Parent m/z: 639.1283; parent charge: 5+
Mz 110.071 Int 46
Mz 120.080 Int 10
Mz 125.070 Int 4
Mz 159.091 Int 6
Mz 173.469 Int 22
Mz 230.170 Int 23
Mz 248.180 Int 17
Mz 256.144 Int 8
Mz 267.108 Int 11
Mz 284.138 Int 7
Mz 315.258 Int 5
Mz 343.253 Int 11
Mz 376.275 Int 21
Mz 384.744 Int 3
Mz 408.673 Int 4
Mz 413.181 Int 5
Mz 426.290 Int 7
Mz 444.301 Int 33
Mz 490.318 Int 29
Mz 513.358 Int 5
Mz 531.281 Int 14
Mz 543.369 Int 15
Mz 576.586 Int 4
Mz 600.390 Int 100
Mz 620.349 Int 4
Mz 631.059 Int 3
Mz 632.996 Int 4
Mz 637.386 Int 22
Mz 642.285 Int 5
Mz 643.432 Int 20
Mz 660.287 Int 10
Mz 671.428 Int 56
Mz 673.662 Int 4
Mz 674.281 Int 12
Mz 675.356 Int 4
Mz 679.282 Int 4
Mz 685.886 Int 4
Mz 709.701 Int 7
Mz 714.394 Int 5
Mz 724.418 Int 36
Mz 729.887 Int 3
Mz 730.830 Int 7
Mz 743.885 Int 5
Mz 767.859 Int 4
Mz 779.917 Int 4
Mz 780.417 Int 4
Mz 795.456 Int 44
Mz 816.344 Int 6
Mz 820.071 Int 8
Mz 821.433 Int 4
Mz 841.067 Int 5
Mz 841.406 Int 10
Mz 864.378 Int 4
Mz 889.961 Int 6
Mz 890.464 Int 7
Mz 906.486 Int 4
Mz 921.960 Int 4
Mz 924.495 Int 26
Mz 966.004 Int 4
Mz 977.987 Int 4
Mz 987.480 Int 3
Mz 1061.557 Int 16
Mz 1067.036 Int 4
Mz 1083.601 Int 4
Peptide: [+229.1629]-LTVGAPWEHEHM[+15.9949]MGPVIHEASFNK[+229.1629] (80%); or [+229.1629]-LTVGAPWEHEHMM[+15.9949]GPVIHEASFNK[+229.1629] (20%)
The peaks do not settle the modification site.
Source protein: L-glutamate gamma-semialdehyde dehydrogenase (CTHT_0060010, G0SEX2) | Location: 361-384 | Protein's organism: Chaetomium thermophilum | Precursor neutral mass: 3190.605 Da
Assigned peaks, taking the likeliest candidate: 376.275 is y1; 490.318 is y2; 637.386 is y3; 724.418 is y4; 795.456 is y5; 924.495 is y6; 1061.557 is y7; 531.281 is y7^2+; 685.886 is y10^2+; 714.394 is y11^2+; 779.917 is y12^2+; 921.960 is y14^2+; 841.067 is y19^3+; 343.253 is b1; 444.301 is b2; 543.369 is b3; 600.390 is b4; 671.428 is b5; 1083.601 is b8; 675.356 is b10^2+; 743.885 is b11^2+; 906.486 is y6-H2O; 889.961 is y14-CH4SO^2+; 426.290 is b2-H2O; 315.258 is a1; 643.432 is a5; 256.144 is internal-PW-CO; 267.108 is internal-EH; 284.138 is internal-PW; 413.181 is internal-PWE; 679.282 is internal-PWEHE; 816.344 is internal-PWEHEH; 110.071 is imm(H); 120.080 is imm(F); 159.091 is imm(W); 230.170 is whole tag; 780.417 is y12^2+ M+1; 841.406 is y19^3+ M+1; 890.464 is y14-CH4SO^2+ M+1

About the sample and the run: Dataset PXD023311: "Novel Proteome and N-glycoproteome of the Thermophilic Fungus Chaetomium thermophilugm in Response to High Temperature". The sample derives from Thermochaetoides thermophila. The digest was prepared with trypsin. Recorded with HCD fragmentation (instrument: Q Exactive Plus).